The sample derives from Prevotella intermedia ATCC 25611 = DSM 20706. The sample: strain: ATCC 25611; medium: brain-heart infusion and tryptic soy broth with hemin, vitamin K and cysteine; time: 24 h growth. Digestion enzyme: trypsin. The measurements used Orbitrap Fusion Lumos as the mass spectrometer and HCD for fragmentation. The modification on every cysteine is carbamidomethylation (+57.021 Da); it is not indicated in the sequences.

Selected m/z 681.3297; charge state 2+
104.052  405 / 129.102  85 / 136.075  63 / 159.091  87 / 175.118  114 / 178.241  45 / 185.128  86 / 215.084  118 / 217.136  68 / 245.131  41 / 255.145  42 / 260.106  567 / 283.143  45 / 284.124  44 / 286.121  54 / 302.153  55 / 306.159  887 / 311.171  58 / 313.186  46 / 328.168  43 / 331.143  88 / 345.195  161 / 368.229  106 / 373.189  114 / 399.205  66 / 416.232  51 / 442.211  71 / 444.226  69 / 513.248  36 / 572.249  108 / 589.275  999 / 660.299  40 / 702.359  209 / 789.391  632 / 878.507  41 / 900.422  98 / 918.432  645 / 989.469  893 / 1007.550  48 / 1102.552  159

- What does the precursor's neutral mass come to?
  Using (m/z − 1.00728) × 2, the mass is 1360.645 Da.

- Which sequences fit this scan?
  #1 AGMLAESIPADMR (near certain)

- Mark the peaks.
  589.275: y5, 989.469: y9, 306.159: y2, 918.432: y8, 789.391: y7, 260.106: b3, 104.052: imm. M, 702.359: y6, 345.195: a4, 1102.552: y10, 373.189: b4, 175.118: y1, 572.249: y5-NH3, 900.422: y8-H2O, 185.128: internal LA, 444.226: b5, 217.136: internal ML-CO, 302.153: internal GML, 416.232: a5, 284.124: internal PAD, 245.131: internal ML, 660.299: b7

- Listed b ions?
  b3, b4, b5 and b7.

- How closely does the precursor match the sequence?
  A theoretical m/z of 681.3312 puts the error at -2.2 ppm.

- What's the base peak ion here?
  The peak at m/z 589.275 is y5: the last 5 residues (PADMR), charge 1+.

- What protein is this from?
  Interpain A (pin0048, A9J7N5), residues 416 to 428 (not unique: other genes encoding it, 9).